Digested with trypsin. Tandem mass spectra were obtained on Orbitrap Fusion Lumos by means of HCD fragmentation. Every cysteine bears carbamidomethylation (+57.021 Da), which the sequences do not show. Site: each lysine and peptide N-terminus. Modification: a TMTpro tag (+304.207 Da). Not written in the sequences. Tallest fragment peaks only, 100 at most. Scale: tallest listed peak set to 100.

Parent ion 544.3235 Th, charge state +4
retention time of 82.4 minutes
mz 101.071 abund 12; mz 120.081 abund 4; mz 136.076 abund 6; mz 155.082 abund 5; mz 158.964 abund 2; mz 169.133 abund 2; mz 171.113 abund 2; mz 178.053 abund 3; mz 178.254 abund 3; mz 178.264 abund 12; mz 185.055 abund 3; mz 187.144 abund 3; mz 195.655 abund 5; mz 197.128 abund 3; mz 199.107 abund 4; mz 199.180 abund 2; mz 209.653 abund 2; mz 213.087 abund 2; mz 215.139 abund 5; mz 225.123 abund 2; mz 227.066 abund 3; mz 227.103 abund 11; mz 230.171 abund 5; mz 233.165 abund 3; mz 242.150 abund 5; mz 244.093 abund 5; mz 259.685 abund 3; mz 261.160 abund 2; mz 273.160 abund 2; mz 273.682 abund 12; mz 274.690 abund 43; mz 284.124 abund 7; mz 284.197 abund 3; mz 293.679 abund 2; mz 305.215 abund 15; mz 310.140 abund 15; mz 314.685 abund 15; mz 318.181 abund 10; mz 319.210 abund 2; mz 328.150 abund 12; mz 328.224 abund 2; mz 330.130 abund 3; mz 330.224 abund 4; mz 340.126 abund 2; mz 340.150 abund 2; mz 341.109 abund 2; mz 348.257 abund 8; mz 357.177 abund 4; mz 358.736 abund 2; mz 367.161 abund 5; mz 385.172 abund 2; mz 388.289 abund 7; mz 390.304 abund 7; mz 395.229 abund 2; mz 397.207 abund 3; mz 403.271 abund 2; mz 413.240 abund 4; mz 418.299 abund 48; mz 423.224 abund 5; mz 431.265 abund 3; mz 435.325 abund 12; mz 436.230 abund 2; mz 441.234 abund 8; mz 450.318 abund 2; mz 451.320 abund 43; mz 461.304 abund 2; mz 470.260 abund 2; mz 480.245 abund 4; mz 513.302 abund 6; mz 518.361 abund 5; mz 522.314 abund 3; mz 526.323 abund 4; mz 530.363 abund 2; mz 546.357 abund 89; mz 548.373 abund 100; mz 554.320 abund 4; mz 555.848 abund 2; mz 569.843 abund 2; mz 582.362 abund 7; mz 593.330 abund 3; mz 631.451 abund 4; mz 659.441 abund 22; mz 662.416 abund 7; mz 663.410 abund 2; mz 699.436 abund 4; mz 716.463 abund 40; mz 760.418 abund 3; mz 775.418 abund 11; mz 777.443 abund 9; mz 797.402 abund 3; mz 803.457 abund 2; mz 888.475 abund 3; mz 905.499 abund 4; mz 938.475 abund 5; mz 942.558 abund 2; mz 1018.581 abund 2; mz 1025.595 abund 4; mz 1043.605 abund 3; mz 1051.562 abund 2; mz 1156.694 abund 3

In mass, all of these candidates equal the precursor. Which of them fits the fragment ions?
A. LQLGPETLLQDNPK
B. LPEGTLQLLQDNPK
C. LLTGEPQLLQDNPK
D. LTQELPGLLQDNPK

A: LQLGPETLLQDNPK. In terms of matched b and y ions, the counts are 14 for A, 10 for B, 10 for C and 10 for D.

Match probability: 99%
Assigned peaks: y2 at 548.373, b2 at 546.357, b1 at 418.299, y2++ at 274.690, y1 at 451.320, b4 at 716.463, b3 at 659.441, cleaved tag at 305.215, PET-H2O internal at 310.140, PET internal at 328.150, immonium Q at 101.071, PE internal at 227.103, y4 at 777.443, PETL internal at 441.234, a1 at 390.304, y3 at 662.416, GPE internal at 284.124, GP internal at 155.082, a2 at 518.361, TL internal at 215.139, QL internal at 242.150, QD internal at 244.093, PETLL internal at 554.320, a3 at 631.451, b7-H2O at 1025.595, PE-CO internal at 199.107, y5 at 905.499, b4-NH3 at 699.436, LQD internal at 357.177, TL-H2O internal at 197.128, LGPE internal at 397.207, y4-NH3 at 760.418, TL-CO internal at 187.144, y5-NH3 at 888.475, b7 at 1043.605, b8 at 1156.694, GPET internal at 385.172, b6 at 942.558, LLQD internal at 470.260, y6 at 1018.581, y2-H2O at 530.363, LG internal at 171.113, TLL internal at 328.224